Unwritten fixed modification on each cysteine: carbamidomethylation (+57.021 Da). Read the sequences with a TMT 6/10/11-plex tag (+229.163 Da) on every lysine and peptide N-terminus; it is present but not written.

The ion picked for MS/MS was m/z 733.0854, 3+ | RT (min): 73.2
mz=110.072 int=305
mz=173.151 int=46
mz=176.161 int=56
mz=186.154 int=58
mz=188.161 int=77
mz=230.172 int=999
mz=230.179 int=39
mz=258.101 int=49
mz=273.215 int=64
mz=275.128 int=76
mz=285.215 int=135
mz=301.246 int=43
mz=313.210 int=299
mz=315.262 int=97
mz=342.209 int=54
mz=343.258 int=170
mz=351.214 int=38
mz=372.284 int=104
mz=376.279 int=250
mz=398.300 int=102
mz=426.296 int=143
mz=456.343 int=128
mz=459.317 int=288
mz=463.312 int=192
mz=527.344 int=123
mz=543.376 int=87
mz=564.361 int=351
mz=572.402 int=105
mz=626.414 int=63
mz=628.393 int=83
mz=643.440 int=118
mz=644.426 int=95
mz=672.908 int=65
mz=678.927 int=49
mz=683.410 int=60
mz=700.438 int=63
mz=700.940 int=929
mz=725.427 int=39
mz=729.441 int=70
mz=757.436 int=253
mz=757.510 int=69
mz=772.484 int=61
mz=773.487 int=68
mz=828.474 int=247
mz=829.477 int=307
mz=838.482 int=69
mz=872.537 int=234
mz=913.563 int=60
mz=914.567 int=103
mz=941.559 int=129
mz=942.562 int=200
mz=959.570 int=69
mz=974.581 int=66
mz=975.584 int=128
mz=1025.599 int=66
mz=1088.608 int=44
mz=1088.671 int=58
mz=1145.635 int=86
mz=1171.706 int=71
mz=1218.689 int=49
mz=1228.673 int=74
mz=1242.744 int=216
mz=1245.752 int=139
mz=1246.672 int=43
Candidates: {"IISTLDSEGTIHHTSK": "firm"}
Monoisotopic mass: 2196.2156 Da | Explained intensity: 41% | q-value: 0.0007 | Source protein: 2-dehydropantoate 2-reductase (Dhaf_0294, B8G0U3) | Protein's organism: Desulfitobacterium hafniense | Observed mass: 2196.234 Da | Order taken from the database: T10-I11
Peak labels:
mz=110.072 int=305 immonium H
mz=173.151 int=46 none
mz=176.161 int=56 none
mz=186.154 int=58 none
mz=188.161 int=77 none
mz=230.172 int=999 tag ion
mz=230.179 int=39 none
mz=258.101 int=49 none
mz=273.215 int=64 none
mz=275.128 int=76 none
mz=285.215 int=135 none
mz=301.246 int=43 none
mz=313.210 int=299 none
mz=315.262 int=97 a1
mz=342.209 int=54 y4-H2O^2
mz=343.258 int=170 b1
mz=351.214 int=38 y4^2
mz=372.284 int=104 none
mz=376.279 int=250 y1
mz=398.300 int=102 none
mz=426.296 int=143 none
mz=456.343 int=128 b2
mz=459.317 int=288 none
mz=463.312 int=192 y2
mz=527.344 int=123 none
mz=543.376 int=87 b3
mz=564.361 int=351 y3
mz=572.402 int=105 none
mz=626.414 int=63 b4-H2O
mz=628.393 int=83 none
mz=643.440 int=118 none
mz=644.426 int=95 b4
mz=672.908 int=65 none
mz=678.927 int=49 none
mz=683.410 int=60 y4-H2O
mz=700.438 int=63 none
mz=700.940 int=929 none
mz=725.427 int=39 none
mz=729.441 int=70 none
mz=757.436 int=253 none
mz=757.510 int=69 b5
mz=772.484 int=61 none
mz=773.487 int=68 none
mz=828.474 int=247 none
mz=829.477 int=307 none
mz=838.482 int=69 y5
mz=872.537 int=234 b6
mz=913.563 int=60 none
mz=914.567 int=103 none
mz=941.559 int=129 b7-H2O
mz=942.562 int=200 none
mz=959.570 int=69 b7
mz=974.581 int=66 none
mz=975.584 int=128 none
mz=1025.599 int=66 none
mz=1088.608 int=44 b8
mz=1088.671 int=58 none
mz=1145.635 int=86 b9
mz=1171.706 int=71 none
mz=1218.689 int=49 none
mz=1228.673 int=74 b10-H2O
mz=1242.744 int=216 none
mz=1245.752 int=139 none
mz=1246.672 int=43 none

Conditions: Sampled organism(s): Desulfitobacterium hafniense DCB-2. The sample: strain: DCB-2; material: cells; extract: OFF-Gel peptide fraction; fraction: 07. The proteins had been digested by trypsin. Mass spectrometer Orbitrap Fusion Lumos, fragmentation HCD.